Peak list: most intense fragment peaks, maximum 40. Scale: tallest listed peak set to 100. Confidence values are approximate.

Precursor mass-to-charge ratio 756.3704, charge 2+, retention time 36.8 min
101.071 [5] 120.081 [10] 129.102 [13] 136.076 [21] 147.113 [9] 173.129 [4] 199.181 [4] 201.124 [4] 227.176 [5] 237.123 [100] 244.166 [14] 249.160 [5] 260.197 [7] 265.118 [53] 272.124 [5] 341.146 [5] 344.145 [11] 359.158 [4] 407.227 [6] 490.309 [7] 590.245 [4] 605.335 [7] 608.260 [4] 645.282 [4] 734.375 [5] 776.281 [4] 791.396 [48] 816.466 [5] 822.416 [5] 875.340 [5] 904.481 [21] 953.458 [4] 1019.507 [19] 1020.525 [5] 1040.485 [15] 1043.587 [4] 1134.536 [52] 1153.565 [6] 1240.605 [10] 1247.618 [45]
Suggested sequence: DGVSLSMTQWYPK 90%
Modifications: none
Molecular formula: C68H102N16O21S
Monoisotopic mass: 1510.7126 Da
Explained intensity: 21%
Protein's organism: Cellulophaga lytica
Precursor neutral mass: 1510.726 Da
Interpreted peaks:
101.071 [5](imm(Q)) 120.081 [10](?) 129.102 [13](y1-H2O) 136.076 [21](imm(Y)) 147.113 [9](y1) 173.129 [4](?) 199.181 [4](?) 201.124 [4](?) 227.176 [5](?) 237.123 [100](?) 244.166 [14](y2) 249.160 [5](?) 260.197 [7](?) 265.118 [53](?) 272.124 [5](b3) 341.146 [5](b4-H2O) 344.145 [11](?) 359.158 [4](b4) 407.227 [6](y3) 490.309 [7](?) 590.245 [4](?) 605.335 [7](?) 608.260 [4](?) 645.282 [4](?) 734.375 [5](?) 776.281 [4](?) 791.396 [48](?) 816.466 [5](?) 822.416 [5](y6) 875.340 [5](?) 904.481 [21](?) 953.458 [4](y7) 1019.507 [19](?) 1020.525 [5](?) 1040.485 [15](y8) 1043.587 [4](?) 1134.536 [52](?) 1153.565 [6](y9) 1240.605 [10](y10) 1247.618 [45](?)

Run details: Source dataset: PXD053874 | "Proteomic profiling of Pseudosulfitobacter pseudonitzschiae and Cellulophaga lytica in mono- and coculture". The study covers Cellulophaga lytica and Pseudosulfitobacter pseudonitzschiae. Recorded for this sample: material: cells from agar colonies; medium: RMAR agar (1.2% agar). The protein sample was treated with trypsin for digestion. Recorded with HCD fragmentation (instrument: Orbitrap Exploris 480).